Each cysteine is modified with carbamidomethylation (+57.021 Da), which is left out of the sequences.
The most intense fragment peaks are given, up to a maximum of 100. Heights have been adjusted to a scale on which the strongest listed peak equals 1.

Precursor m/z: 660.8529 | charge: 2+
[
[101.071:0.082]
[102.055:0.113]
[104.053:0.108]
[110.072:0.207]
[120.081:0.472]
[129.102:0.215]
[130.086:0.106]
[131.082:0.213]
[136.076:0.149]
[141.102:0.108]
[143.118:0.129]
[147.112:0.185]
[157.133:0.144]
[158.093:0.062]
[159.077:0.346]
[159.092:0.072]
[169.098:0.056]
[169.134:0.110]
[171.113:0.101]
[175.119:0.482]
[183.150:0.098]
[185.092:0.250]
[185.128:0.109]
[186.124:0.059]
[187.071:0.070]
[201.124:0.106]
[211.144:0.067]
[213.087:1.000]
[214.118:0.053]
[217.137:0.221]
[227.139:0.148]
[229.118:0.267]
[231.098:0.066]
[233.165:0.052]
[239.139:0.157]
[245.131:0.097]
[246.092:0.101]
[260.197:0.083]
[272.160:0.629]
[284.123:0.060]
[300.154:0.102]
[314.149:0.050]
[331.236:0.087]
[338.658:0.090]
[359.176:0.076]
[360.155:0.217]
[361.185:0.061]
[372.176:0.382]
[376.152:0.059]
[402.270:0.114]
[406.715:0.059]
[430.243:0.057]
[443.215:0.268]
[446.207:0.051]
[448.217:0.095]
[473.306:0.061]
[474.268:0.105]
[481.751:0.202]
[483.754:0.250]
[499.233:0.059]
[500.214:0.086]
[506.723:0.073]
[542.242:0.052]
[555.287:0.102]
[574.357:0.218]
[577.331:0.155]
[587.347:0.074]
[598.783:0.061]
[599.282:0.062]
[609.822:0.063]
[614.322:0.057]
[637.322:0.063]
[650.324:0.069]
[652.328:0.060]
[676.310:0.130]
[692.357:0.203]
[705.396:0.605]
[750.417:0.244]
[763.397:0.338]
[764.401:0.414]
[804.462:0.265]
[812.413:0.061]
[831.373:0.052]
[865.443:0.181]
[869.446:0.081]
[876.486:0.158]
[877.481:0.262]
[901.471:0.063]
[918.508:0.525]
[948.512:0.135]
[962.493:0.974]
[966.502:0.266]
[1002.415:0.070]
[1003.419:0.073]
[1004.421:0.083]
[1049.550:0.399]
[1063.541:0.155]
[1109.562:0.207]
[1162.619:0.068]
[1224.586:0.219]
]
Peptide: SALMNVMTAAALK (high)
PTMs: none
Monoisotopic mass: 1319.6941 Da
Share of listed intensity explained: 28%
Ion assignments: 272.160 -> b3, 705.396 -> y7, 918.508 -> y9, 1049.550 -> y10, 159.077 -> b2, 804.462 -> y8, 574.357 -> y6, 129.102 -> y1-H2O, 131.082 -> a2, 147.112 -> y1, 402.270 -> y4, 104.053 -> Imm-M, 130.086 -> y1-NH3, 331.236 -> y3, 500.214 -> b5-NH3, 260.197 -> y2, 359.176 -> internal LMN, 1162.619 -> y11, 901.471 -> y9-NH3, 599.282 -> b6-NH3, 473.306 -> y5, 499.233 -> b5-H2O, 214.118 -> internal AAA, 831.373 -> b8-NH3, 446.207 -> internal NVMT

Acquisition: Source organism: Methylocystis hydrogenophila. Sample conditions: strain: SC2; material: cells. Proteins were cut into peptides with trypsin. Instrument for these spectra: Q Exactive.